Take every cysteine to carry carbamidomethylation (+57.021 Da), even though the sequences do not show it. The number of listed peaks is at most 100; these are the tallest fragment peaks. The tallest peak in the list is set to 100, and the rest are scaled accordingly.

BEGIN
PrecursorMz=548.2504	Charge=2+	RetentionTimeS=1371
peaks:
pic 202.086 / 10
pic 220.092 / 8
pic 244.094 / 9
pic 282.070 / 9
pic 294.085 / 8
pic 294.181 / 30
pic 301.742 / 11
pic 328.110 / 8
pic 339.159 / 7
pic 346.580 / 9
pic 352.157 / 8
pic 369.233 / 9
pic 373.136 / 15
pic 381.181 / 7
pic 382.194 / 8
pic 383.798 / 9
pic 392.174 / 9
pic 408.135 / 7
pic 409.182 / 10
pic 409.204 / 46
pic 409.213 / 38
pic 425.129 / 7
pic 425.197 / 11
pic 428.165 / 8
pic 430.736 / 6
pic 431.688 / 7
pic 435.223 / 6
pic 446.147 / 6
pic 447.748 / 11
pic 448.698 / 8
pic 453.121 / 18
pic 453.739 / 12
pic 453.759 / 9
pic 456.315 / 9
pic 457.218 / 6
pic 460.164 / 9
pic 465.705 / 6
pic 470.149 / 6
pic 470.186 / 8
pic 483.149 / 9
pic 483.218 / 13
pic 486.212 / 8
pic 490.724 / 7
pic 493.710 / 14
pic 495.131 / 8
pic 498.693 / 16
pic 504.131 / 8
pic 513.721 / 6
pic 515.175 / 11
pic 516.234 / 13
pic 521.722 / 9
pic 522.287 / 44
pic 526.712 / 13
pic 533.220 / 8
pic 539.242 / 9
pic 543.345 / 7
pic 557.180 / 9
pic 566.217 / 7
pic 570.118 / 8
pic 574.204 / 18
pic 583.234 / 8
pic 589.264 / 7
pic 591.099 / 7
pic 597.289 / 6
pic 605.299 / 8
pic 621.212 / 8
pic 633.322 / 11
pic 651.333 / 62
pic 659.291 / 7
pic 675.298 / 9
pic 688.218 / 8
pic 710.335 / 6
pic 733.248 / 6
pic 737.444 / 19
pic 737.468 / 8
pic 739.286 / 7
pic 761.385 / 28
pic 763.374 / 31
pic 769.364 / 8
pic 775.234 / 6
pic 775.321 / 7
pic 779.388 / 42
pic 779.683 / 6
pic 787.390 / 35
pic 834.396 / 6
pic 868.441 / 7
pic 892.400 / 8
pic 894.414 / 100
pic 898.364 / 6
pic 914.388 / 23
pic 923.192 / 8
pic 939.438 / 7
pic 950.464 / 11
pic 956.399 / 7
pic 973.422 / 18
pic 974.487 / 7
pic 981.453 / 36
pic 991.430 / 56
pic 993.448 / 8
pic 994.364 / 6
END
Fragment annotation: b2 at 202.086 | y2 at 294.181 | internal DQE at 373.136 | y3-NH3 at 392.174 | y3 at 409.204 | internal SDQE at 460.164 | internal DQEI at 486.212 | y4 at 522.287 | prec-H2O^2+ at 539.242 | b5-NH3 at 557.180 | b5 at 574.204 | y5-H2O at 633.322 | y5 at 651.333 | y6-H2O at 761.385 | y6 at 779.388 | y7 at 894.414 | y8 at 981.453
Matches:
* NSDQEIDFK: confident, 99%
Modified residues: none
Chemical formula: C46H70N12O19
Monoisotopic mass: 1094.4880 Da
Bonds covered: 7 of 8
Organism: Bos taurus
Observed mass: 1094.486 Da

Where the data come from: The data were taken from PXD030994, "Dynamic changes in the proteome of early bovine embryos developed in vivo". The biological material was derived from Bos taurus. The study follows proteome changes across preimplantation development of bovine embryos produced in vivo in superovulated, inseminated donor cows. Pools of embryos at successive stages (8-12 cell, morula, compact morula, blastocyst in these runs) were compared by label-free spectral counting, with pairwise comparisons between consecutive stages. Recorded for this sample: strain: Holstein (donor dams); material: pooled embryos; setting: developed in vivo; time: blastocyst. Peptides were produced with trypsin as the protease. The instrument used was timsTOF Pro.